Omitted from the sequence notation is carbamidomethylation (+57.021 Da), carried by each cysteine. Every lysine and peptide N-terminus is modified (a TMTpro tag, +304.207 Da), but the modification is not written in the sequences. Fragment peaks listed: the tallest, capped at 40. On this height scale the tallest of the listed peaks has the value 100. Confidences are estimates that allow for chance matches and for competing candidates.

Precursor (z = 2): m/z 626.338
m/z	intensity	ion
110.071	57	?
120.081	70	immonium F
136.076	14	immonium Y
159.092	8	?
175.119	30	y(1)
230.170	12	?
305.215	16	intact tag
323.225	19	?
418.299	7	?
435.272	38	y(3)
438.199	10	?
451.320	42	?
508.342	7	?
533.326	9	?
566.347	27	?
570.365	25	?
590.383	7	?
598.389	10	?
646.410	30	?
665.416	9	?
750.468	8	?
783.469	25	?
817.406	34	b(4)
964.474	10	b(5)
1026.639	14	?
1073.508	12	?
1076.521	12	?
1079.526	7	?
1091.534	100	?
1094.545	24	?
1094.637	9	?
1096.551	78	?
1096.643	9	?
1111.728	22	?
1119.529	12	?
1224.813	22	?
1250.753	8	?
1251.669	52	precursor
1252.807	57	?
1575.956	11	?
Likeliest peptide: YFSDFLR, 90%
Modifications: only the fixed ones | Explained intensity: 27% | Bond coverage: 3 of 6 | Source protein: Regulator of G-protein signaling 12 (Rgs12, O08774) | Location: 728-734 | Organism: Rattus norvegicus | Observed mass: 1250.661 Da

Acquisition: This one is from Rattus norvegicus. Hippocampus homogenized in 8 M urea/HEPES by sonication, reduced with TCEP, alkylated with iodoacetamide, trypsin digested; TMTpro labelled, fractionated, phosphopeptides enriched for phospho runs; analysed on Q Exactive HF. Experimental condition: material: hippocampus; time: young adult (8 weeks old at start); tmt mix: ethanol gavage and water gavage rats; fraction: 12. The peptides come from proteins digested with trypsin. MS used: Q Exactive HF.